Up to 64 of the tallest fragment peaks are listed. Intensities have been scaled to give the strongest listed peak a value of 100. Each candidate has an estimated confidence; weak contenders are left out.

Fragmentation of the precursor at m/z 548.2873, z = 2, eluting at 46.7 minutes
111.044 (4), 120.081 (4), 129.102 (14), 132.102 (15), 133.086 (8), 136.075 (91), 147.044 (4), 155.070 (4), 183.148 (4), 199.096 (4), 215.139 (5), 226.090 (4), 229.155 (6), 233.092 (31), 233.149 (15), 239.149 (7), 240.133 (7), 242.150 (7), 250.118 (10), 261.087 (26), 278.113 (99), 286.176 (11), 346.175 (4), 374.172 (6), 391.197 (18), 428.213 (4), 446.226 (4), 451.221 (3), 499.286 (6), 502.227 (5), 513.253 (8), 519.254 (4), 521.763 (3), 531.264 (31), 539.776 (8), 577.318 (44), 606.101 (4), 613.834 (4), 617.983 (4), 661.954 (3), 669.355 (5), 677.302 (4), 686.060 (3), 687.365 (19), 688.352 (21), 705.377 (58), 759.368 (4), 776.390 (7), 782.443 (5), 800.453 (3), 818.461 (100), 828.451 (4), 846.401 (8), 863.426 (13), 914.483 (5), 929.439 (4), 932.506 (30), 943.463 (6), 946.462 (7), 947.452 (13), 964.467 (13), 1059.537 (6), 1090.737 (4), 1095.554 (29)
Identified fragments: 818.461 (y7), 278.113 (b2), 136.075 (immonium Y), 705.377 (y6), 577.318 (y5), 932.506 (y8), 261.087 (b2-NH3), 688.352 (y6-NH3), 687.365 (y6-H2O), 391.197 (b3), 233.149 (y2), 132.102 (y1), 964.467 (b8), 863.426 (b7), 947.452 (b8-NH3), 250.118 (a2), 846.401 (b7-NH3), 539.776 (precursor-NH3++), 946.462 (b8-H2O), 242.150 (internal IQ), 776.390 (b6), 374.172 (b3-NH3), 499.286 (internal IQKE), 215.139 (y2-H2O), 502.227 (b4-NH3), 759.368 (b6-NH3), 519.254 (b4), 446.226 (internal KEST), 800.453 (y7-H2O)
Best match: YNIQKESTL
Estimated confidence: 99%
Molecular formula: C48H78N12O17 | Monoisotopic mass: 1094.5608 Da | Precursor mass error: -0.7 ppm

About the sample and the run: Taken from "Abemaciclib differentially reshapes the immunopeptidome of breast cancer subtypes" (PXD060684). Origin (species): Homo sapiens. Recorded for this sample: strain: CAMA-1; material: cell line; health: breast adenocarcinoma (HR+); treatment: abemaciclib. The workflow contained no protease digestion step. The instrument was LTQ FT.